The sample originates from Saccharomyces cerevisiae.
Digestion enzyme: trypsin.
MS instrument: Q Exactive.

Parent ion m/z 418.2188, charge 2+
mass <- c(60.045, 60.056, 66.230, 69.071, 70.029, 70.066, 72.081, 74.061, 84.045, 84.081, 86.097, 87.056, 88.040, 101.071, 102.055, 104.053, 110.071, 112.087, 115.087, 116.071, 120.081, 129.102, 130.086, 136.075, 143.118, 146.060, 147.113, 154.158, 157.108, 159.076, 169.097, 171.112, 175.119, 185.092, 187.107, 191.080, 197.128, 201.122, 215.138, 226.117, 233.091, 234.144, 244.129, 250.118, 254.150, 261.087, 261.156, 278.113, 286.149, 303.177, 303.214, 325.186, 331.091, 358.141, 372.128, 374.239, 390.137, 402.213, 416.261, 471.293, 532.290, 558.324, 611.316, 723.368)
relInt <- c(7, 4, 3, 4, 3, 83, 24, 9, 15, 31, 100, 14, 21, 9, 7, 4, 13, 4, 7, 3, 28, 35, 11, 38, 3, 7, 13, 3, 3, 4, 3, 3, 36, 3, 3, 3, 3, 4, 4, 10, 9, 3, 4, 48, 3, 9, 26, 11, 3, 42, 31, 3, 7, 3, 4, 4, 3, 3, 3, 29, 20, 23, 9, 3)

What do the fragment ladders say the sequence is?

The neutral mass of the precursor (m/z 418.2188, 2+) is 834.423 Da.

y-ion series, C-terminus onward, starting at 19.018 (water plus a proton):
y1 147.113: +128.095 = K
y2 261.156: +114.043 = N
y3 374.239: +113.083 = L/I
y4 471.293: +97.054 = P
y5 558.324: +87.031 = S
Intact peptide (MH+) less the final y ion: 277.11 = a gap that may be C(+45.99) + K, or N + Y (this step gives no order)

These singly charged ions give only part of the sequence: [gap 277.11]SPLNK. L is written for L/I.

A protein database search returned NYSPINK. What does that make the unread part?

The gap of 277.11 is NY, calculated 277.106.
Peptide mass: 834.424 Da (calculated).

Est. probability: 98%
Peaks accounted for:
imm. S: 60.05
imm. P: 70.07
imm. K-NH3: 84.08
imm. L/I: 86.10
a1: 87.06
y1-H2O: 129.10
y1-NH3: 130.09
imm. Y: 136.08
y1: 147.11
int(SP): 185.09
y2-NH3: 244.13
a2: 250.12
b2-NH3: 261.09
y2: 261.16
b2: 278.11
int(PIN): 325.19
y3: 374.24
y4: 471.29
y5: 558.32